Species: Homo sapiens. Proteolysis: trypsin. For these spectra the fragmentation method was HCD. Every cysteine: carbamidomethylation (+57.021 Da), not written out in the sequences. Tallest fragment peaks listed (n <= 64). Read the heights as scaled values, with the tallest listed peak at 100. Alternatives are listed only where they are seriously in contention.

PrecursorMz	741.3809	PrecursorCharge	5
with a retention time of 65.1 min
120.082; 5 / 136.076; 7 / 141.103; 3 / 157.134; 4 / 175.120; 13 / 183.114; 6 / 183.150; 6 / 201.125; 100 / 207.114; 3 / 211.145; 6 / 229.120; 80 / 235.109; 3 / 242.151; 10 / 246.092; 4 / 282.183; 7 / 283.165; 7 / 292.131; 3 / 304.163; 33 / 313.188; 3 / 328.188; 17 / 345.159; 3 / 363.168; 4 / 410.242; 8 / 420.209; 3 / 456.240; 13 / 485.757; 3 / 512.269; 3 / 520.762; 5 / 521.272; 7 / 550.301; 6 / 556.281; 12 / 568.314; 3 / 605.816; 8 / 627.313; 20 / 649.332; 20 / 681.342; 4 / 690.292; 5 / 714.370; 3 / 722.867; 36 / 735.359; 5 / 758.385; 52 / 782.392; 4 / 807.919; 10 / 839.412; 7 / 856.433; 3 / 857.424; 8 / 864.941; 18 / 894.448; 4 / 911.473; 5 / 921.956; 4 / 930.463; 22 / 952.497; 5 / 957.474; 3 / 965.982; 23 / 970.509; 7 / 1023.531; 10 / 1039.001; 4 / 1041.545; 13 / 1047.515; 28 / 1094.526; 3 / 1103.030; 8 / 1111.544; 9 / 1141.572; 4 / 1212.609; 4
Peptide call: DLVPLAQGTMTGLAIQYAMNVAFSVAEGARPPEER (0.99)
PTMs: none
Precursor mass error: +3.7 ppm
Backbone bonds with an ion: 17 of 34
Protein's organism: Homo sapiens
Neutral mass: 3701.868 Da
Annotation:
120.082	F immonium
136.076	Y immonium
175.120	y1
183.150	internal PL-CO
201.125	a2
207.114	internal YA-CO
211.145	internal PL
229.120	b2
235.109	internal YA
242.151	internal IQ
246.092	internal MN
282.183	internal PLA
292.131	internal QY
304.163	y2
313.188	internal LAQ
328.188	b3
345.159	internal MNV
363.168	internal QYA
410.242	internal PLAQ
456.240	y8++
520.762	y9++
556.281	y10++
568.314	internal PLAQGT
605.816	y11++
627.313	y5
649.332	y12++
722.867	y13++
758.385	y14++
807.919	y15++
856.433	y16-NH3++
864.941	y16++
894.448	y8-NH3
911.473	y8
921.956	y17-NH3++
930.463	y17++
957.474	y18-NH3++
965.982	y18++
1039.001	y19-NH3++
1047.515	y19++
1094.526	y10-NH3
1103.030	y20-NH3++